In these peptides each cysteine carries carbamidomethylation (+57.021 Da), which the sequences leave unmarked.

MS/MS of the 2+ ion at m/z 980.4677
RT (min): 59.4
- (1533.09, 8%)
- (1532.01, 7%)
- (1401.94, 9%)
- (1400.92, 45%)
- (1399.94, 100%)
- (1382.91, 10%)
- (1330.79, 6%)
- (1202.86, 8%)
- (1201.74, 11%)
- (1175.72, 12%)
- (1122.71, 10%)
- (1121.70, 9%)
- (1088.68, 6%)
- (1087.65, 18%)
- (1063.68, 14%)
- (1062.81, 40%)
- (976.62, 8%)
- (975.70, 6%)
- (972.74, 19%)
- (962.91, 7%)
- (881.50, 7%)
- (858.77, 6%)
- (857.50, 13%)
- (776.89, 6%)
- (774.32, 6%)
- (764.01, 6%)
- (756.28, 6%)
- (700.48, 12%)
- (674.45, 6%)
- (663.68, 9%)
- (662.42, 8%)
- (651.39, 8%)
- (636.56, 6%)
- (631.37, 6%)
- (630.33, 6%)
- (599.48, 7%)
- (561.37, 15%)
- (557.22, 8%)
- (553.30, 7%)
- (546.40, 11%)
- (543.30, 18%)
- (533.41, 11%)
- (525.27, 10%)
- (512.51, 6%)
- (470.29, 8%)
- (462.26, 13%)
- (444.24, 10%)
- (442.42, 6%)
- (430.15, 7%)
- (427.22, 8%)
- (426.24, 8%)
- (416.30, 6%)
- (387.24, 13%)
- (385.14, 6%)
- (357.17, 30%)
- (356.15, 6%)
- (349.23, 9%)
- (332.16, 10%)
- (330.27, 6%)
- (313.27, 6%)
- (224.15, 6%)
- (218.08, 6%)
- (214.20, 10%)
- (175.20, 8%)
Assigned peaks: 175.20: y(1) or a(2), 330.27: b(4)-NH3, 387.24: y(3), 444.24: b(5)-H2O, 462.26: b(5), 533.41: a(6), 543.30: b(6)-H2O, 561.37: b(6), 700.48: y(13)^2, 857.50: y(8), 972.74: y(9), 1087.65: y(10), 1088.68: y(10) M+1, 1201.74: y(11), 1202.86: y(11) M+1, 1330.79: b(13), 1382.91: y(13)-NH3, 1399.94: y(13), 1400.92: y(13) M+1
Best hit: TTGSDVPTNDDVQAGDVLR
How sure: almost certain
Alternatives: none in contention
Mods: none; Molecular formula: C79H130N24O34; Theoretical neutral mass: 1958.9181 Da; Precursor error: +1.4 ppm; Bond coverage: 8 of 18; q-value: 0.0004; From protein: Hexagonally packed intermediate-layer surface protein (hpi, P56867); Protein positions: 297-315; Taxon: Deinococcus radiodurans; Observed mass: 1958.921 Da

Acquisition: Enzyme: trypsin. The fragmentation method was HCD. The fragment scans are low resolution (about ±0.5 m/z).